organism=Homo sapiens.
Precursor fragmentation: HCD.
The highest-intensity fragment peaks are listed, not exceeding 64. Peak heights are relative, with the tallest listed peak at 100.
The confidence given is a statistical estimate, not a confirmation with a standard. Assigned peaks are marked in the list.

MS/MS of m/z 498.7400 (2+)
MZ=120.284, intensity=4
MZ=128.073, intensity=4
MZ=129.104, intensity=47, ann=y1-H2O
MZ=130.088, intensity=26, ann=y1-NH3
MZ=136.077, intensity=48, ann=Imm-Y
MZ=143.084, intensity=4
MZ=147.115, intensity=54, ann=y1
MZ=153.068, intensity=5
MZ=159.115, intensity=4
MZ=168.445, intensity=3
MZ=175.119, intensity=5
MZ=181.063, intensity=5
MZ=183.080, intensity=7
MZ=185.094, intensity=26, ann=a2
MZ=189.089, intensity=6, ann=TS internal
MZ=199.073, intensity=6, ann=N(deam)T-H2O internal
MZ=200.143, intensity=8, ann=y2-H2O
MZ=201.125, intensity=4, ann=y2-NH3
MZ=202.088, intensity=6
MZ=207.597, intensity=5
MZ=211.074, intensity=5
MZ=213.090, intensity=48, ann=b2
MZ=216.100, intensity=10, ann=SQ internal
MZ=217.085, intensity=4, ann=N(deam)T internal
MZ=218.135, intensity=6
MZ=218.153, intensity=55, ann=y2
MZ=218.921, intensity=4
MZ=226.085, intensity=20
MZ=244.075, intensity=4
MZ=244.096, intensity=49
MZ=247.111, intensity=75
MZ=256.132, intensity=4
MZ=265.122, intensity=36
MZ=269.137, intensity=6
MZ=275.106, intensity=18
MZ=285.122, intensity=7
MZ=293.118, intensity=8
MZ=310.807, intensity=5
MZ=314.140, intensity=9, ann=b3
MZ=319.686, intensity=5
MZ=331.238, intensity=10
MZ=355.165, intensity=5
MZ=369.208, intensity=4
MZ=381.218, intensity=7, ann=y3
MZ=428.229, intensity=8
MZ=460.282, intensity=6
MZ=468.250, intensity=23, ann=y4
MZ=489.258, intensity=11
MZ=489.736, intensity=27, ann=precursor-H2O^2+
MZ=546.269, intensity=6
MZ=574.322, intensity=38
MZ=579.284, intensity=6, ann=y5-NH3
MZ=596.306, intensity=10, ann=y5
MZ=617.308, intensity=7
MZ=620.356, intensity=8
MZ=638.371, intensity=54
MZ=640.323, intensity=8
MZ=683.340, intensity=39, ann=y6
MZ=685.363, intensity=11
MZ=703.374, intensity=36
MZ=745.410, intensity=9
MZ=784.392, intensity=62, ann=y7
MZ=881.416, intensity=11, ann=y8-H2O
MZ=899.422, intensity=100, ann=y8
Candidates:
1. PN(deam)TSQSYAK: firm, 99%
Molecular formula: C42H65N11O17 | Theoretical neutral mass: 995.4560 Da | Error: +9.5 ppm | Share of listed intensity explained: 55% | Bond coverage: 8 of 8 | Organism: Homo sapiens | Observed mass: 995.465 Da